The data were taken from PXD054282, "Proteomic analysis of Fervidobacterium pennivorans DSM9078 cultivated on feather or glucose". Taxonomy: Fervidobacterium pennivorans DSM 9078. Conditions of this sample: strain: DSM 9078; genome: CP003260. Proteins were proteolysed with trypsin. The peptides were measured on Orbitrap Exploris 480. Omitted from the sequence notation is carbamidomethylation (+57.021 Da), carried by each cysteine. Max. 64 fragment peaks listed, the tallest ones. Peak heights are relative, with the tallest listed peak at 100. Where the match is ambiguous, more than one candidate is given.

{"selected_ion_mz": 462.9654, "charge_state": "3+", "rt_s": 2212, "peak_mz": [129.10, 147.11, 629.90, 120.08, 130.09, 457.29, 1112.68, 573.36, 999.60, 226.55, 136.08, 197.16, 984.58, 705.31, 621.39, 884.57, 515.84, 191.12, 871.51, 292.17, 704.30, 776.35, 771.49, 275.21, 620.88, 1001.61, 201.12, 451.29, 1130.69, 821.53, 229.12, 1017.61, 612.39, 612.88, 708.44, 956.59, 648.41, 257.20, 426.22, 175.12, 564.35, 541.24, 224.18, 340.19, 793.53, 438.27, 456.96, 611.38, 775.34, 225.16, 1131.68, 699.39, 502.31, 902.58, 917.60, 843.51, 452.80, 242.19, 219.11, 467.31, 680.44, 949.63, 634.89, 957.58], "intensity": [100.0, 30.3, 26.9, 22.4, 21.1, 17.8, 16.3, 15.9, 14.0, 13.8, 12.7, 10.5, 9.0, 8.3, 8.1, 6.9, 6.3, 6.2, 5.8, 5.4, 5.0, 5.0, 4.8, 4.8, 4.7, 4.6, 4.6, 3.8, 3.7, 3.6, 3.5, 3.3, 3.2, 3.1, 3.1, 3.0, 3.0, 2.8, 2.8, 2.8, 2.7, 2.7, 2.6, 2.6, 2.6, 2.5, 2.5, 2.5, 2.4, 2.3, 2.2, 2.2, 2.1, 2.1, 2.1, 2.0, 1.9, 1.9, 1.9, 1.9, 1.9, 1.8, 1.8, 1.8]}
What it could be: {"KLDLLRPIYKK": "secure"}
Molecular formula: C66H115N17O15 | Calculated monoisotopic mass: 1385.8759 Da | Error: -1.1 ppm | Share of listed intensity explained: 59% | Cleavages seen: 8 of 10 | From protein: S-adenosylmethionine synthase (metK, H9UAG0) | Location: 355-365 | Neutral mass: 1385.874 Da | Order taken from the database: L5-R6, P7-I8
Labelled peaks: 129.10: y1-H2O; 147.11: y1; 629.90: y10(2+); 130.09: y1-NH3; 457.29: parent-NH3(3+); 1112.68: b9; 573.36: y9(2+); 136.08: imm Y; 621.39: y10-NH3(2+); 515.84: y8(2+); 275.21: y2; 648.41: y5; 257.20: y2-H2O; 564.35: y9-H2O(2+); 224.18: b2-H2O; 340.19: b3-NH3; 438.27: y3; 456.96: parent-H2O(3+); 225.16: b2-NH3; 917.60: y7; 242.19: b2